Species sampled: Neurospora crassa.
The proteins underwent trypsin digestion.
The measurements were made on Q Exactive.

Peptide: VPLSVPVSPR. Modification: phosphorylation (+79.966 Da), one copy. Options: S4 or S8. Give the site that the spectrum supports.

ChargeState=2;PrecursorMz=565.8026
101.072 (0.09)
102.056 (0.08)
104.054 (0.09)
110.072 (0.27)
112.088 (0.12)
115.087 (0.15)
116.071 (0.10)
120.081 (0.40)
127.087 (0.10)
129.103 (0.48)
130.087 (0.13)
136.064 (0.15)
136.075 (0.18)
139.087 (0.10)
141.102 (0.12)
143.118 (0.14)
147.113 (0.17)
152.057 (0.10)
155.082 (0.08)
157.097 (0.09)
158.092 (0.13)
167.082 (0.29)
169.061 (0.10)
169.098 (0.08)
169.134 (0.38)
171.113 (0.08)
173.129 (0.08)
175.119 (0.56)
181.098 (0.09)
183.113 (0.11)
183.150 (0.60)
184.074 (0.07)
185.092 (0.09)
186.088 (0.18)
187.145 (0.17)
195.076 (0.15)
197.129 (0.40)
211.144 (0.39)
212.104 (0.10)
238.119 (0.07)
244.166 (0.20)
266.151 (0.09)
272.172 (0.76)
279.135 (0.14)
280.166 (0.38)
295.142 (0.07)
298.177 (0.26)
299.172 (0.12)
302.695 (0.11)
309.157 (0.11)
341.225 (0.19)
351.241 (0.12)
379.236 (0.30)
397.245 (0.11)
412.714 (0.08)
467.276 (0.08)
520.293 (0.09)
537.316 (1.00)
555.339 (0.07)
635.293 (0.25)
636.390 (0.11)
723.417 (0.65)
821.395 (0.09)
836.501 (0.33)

Placement on S8 fits b4 at 397.245 and y5 at 635.293; placement on S4 does not. Modification site S8, peptide VPLSVPVS(+79.97)PR.

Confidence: secure, 99%
Marked peaks:
y5-98 537.316
y2 272.172
y7-98 723.417
y1 175.119
b2 197.129
PLS-18 internal 280.166
a2 169.134
y8-98 836.501
b4-18 379.236
PLS internal 298.177
y5 635.293
y1-17 158.092
R-17 immonium 112.088
y6-98 636.390
b4 397.245
y7 821.395
y9-98^2 467.276